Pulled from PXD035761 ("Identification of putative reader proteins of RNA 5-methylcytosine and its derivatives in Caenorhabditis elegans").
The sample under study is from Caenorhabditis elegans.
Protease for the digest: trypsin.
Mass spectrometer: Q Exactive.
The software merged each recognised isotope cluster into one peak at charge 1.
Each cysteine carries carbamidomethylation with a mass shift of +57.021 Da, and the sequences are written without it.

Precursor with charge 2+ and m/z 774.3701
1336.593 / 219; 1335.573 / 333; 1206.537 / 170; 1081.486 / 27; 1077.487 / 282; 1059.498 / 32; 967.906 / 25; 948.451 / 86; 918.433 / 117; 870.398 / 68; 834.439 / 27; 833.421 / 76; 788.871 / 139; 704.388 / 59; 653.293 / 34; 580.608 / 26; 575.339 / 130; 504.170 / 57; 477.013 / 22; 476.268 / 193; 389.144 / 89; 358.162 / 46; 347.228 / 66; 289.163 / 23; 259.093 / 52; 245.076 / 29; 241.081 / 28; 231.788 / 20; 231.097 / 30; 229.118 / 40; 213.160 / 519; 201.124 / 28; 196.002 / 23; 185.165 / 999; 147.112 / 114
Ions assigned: [(147.11, "y1 +K"), (347.23, "y3 +TV"), (476.27, "y4 +E"), (575.34, "y5 +V"), (704.39, "y6 +E"), (833.42, "y7 +E"), (948.45, "y8 +D"), (1077.49, "y9 +E"), (1206.54, "y10 +E"), (1335.57, "y11 +E"), (213.16, "b2 +LV"), (185.17, "a2"), (201.12, "internal TV"), (229.12, "internal VE"), (231.10, "internal ET"), (241.08, "internal EE-H2O"), (245.08, "internal ED"), (259.09, "internal EE"), (358.16, "internal VEE")]
Candidate peptides: {"LVEEEDEEVETVK": "high, 99%"}
Modified residues: none
Error: +0.4 ppm
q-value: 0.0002
From protein: Serum response factor-binding protein 1 (CELE_F18C12.3, G5EFM7)
Residues: 339-351
Measured neutral mass: 1546.726 Da